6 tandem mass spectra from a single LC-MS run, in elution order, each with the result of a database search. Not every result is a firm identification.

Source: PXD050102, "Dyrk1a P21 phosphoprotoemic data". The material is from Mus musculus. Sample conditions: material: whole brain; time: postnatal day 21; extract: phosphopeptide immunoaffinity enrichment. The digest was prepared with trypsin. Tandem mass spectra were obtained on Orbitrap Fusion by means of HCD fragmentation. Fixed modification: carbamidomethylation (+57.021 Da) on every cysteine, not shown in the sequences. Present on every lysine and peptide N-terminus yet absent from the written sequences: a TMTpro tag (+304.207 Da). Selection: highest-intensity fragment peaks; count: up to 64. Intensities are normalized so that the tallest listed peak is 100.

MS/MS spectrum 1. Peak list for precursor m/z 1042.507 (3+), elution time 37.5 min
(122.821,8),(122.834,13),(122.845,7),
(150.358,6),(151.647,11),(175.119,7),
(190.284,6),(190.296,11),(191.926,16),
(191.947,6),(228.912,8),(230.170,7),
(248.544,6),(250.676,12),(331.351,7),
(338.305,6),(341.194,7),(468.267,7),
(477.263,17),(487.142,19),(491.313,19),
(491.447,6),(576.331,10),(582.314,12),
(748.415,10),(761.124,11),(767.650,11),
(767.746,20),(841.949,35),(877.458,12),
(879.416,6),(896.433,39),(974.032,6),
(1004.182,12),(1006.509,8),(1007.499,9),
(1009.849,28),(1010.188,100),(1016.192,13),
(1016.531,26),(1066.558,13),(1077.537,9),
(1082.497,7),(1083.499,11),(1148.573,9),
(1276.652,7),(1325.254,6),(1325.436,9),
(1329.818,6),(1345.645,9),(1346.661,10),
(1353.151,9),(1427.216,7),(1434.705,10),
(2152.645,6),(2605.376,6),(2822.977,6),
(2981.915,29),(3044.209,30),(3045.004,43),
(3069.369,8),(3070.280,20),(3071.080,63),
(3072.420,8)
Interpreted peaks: 175.119: y1 +R, 468.267: y4 +GHV, 582.314: y5 +N, 896.433: y8 +GQE, 1082.497: y10 +AN[+0.9840], 841.949: y13^2+ +PAK, 477.263: b2 +GD, 576.331: b3 +V, 748.415: b5 +TA, 877.458: b6 +E, 1006.509: b7 +E, 1077.537: b8 +A, 1148.573: b9 +A, 1345.645: b12-H3PO4, 1066.558: b17-H3PO4^2+, 1427.216: b24-H3PO4^2+, 1009.849: parent-H3PO4^3+
Peptide candidates:
1) GDVTAEEAAGAS[+79.9663]PAKAN[+0.9840]GQENGHVR (highly likely, 90%)
Formula: C114[13C]14H208N35[15N]4O49P; Bonds covered: 13 of 24; Order taken from the database: G1-D2, T4-A5, G10-S12, P13-K15, A16-N17, G18-E20, G22-V24

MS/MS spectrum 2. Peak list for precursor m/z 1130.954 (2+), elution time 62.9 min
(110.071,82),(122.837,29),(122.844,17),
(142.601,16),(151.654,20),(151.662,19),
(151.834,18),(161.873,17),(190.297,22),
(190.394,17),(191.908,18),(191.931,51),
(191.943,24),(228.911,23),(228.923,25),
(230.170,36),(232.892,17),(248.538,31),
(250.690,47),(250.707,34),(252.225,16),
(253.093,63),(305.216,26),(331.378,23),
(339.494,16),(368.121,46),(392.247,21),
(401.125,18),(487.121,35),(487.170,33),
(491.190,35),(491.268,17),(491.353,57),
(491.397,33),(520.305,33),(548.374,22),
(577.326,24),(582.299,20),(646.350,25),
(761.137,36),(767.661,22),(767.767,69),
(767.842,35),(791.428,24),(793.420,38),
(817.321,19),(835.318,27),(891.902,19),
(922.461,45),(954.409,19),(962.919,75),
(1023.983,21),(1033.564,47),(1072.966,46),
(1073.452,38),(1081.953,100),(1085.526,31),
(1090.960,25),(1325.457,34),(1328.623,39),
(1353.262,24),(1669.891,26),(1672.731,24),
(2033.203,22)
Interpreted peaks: 491.190: y4, 835.318: y7 +TQD, 392.247: b1 +S, 520.305: b2 +Q, 577.326: b3 +G, 817.321: y7-H2O, 646.350: b4-H3PO4, 793.420: b5-H3PO4, 922.461: b6-H3PO4, 1085.526: b7-H3PO4, 1328.623: b9-H3PO4, 1672.731: b12-H3PO4, 962.919: b14-H3PO4^2+, 1081.953: parent-H3PO4^2+, 368.121: int DHD, 110.071: imm H, 305.216: intact tag
Peptide candidates:
1) SQGS[+79.9663]FEYQDTQDHDYG (almost certain, 99%)
Formula: C87[13C]7H131N22[15N]2O39P; Bonds covered: 5 of 15; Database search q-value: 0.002; Order taken from the database: S4-D9, T10-D12, H13-G16

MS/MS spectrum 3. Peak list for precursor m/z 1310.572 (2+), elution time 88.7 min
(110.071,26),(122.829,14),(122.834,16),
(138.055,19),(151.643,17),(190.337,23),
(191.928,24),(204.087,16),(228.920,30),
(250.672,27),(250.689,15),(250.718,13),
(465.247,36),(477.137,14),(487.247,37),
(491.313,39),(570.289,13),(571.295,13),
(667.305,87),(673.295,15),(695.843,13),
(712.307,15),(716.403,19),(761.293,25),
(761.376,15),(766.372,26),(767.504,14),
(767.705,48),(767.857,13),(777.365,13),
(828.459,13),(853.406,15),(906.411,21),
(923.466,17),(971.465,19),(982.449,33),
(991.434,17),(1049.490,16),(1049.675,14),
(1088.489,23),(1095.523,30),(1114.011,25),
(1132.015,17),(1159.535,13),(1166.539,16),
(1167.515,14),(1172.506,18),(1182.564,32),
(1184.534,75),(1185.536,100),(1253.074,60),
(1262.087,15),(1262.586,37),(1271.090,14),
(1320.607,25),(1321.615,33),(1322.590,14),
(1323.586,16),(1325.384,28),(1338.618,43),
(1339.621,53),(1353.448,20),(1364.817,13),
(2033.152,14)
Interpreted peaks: 673.295: y5, 1184.534: y10, 465.247: b1 +C, 667.305: b3 +SD, 766.372: b4 +V, 853.406: b5 +S, 982.449: b6 +E, 1095.523: b7 +L, 1182.564: b8 +S, 1167.515: y10-NH3, 1338.618: b10-H3PO4, 110.071: imm H, 1185.536: y10 13C, 1339.621: b10-H3PO4 13C
Peptide candidates:
1) CSDVSELSSS[+79.9663]PPGPYHQEPY (more likely than not, 65%)
2) CSDVSELSS[+79.9663]SPPGPYHQEPY (less likely, 20%)

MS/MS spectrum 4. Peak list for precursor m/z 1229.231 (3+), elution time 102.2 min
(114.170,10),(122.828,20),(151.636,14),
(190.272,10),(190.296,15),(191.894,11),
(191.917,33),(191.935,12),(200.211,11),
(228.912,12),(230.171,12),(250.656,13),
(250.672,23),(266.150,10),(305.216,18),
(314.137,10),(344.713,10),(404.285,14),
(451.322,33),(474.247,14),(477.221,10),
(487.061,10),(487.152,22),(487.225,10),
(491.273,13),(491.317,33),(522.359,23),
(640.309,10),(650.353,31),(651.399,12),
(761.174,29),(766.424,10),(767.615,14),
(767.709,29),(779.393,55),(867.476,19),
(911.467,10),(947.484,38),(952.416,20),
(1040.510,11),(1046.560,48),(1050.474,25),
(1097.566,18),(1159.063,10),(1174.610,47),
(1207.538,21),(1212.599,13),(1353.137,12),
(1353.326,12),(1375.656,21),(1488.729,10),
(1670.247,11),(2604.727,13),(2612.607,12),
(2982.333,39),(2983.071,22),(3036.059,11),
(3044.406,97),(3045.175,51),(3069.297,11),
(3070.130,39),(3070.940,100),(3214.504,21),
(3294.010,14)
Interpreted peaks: 451.322: y1 +K, 522.359: y2 +A, 651.399: y3 +E, 766.424: y4 +D, 867.476: y5 +T, 1097.566: y7 +TE, 1212.599: y8 +D, 1375.656: y9 +Y, 404.285: b1 +V, 650.353: b3 +MD, 779.393: b4 +E, 947.484: b6 +PA, 1046.560: b7 +V, 1174.610: b8 +Q, 952.416: y14-H3PO4^2+, 1050.474: y16-H3PO4^2+, 314.137: int PSE, 305.216: intact tag
Peptide candidates:
1) VMDEPAVQPSEPVS[+79.9663]PSCDYDTETDEAK picked at isotope +1 (more likely than not, 80%)
2) VMDEPAVQPSEPVSPS[+79.9663]CDYDTETDEAK picked at isotope +1 (less likely, 20%)

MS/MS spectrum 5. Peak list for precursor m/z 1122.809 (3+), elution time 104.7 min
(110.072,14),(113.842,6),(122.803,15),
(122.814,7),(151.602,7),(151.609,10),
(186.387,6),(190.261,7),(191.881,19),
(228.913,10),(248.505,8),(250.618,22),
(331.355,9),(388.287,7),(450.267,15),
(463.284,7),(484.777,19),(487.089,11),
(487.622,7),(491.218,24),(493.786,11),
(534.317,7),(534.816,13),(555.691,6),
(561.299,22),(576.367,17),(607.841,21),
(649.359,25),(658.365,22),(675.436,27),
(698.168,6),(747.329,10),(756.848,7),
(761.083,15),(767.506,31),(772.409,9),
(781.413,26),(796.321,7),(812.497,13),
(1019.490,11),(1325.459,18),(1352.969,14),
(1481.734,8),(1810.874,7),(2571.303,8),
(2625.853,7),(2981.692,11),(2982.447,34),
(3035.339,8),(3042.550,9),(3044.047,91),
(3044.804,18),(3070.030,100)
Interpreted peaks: 561.299: y5, 463.284: b2 +SA, 576.367: b3 +L, 675.436: b4 +V, 812.497: b5 +H, 450.267: b6^2+ +S, 493.786: b7^2+ +S, 607.841: b9^2+ +VE, 658.365: b10^2+ +T, 484.777: b7-H2O^2+, 534.317: b8-H2O^2+, 649.359: b10-H2O^2+, 781.413: b12-H3PO4^2+, 110.072: imm H
Peptide candidates:
1) SALVHSSVETYT[+79.9663]PPDT[+79.9663]S[+79.9663]SASEDEGSLR (less likely, 30%)
2) SALVHSSVETYT[+79.9663]PPDT[+79.9663]SSAS[+79.9663]EDEGSLR (less likely, 30%)
3) SALVHSSVETYT[+79.9663]PPDT[+79.9663]SS[+79.9663]ASEDEGSLR (less likely, 25%)
4) something unlisted (less likely, 15%)

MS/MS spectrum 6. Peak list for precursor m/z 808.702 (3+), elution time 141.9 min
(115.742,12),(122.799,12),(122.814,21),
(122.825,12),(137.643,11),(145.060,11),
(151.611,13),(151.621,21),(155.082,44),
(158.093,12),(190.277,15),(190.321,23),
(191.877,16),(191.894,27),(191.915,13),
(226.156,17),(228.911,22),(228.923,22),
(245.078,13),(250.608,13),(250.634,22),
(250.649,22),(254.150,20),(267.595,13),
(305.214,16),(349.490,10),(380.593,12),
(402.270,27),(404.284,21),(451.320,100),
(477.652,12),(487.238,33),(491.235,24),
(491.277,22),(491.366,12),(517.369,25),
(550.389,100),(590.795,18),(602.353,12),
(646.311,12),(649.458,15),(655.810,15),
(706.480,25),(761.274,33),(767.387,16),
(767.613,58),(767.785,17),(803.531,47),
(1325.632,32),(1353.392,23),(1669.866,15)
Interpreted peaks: 451.320: y1 +K, 550.389: y2 +V, 649.458: y3 +V, 706.480: y4 +G, 803.531: y5 +P, 402.270: y5^2+, 404.284: b1 +V, 517.369: b2 +L, 254.150: int PGV, 305.214: intact tag
Peptide candidates:
1) VLS[+79.9663]S[+79.9663]TS[+79.9663]EEDEPGVVK (less likely, 30%)
2) VLSS[+79.9663]T[+79.9663]S[+79.9663]EEDEPGVVK (less likely, 25%)
3) VLS[+79.9663]S[+79.9663]T[+79.9663]SEEDEPGVVK (less likely, 20%)
4) VLS[+79.9663]ST[+79.9663]S[+79.9663]EEDEPGVVK (less likely, 20%)